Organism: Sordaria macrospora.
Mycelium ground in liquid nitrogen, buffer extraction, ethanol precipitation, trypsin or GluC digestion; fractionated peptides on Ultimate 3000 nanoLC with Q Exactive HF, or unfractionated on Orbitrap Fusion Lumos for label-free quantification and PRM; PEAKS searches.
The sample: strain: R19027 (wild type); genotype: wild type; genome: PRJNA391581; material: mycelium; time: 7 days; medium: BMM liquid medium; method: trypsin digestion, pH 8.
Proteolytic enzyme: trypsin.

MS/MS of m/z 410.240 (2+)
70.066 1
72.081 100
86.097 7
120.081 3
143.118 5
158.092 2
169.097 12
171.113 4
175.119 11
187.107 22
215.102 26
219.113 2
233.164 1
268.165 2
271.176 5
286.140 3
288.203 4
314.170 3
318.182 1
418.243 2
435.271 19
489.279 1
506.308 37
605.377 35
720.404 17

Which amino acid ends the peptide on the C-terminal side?
Arginine, symbol R.

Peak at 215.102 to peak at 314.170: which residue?
Observed 99.068, residue mass 99.068, matched to valine (V).

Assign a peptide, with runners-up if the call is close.
VDVAFLR, probability 99%

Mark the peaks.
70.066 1 n/a
72.081 100 imm. V
86.097 7 imm. L/I
120.081 3 imm. F
143.118 5 internal VA-CO
158.092 2 y1-NH3
169.097 12 n/a
171.113 4 internal VA
175.119 11 y1
187.107 22 a2
215.102 26 b2
219.113 2 internal AF
233.164 1 n/a
268.165 2 n/a
271.176 5 y2-NH3
286.140 3 internal DVA
288.203 4 y2
314.170 3 b3
318.182 1 internal VAF
418.243 2 y3-NH3
435.271 19 y3
489.279 1 y4-NH3
506.308 37 y4
605.377 35 y5
720.404 17 y6

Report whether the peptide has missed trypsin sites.
No site was missed.

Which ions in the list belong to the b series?
b2 and b3.

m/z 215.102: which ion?
m/z 215.102, ion b2, the first 2 residues (VD), charge 1+.

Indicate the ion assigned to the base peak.
m/z 72.081 is imm. V: the immonium ion of valine.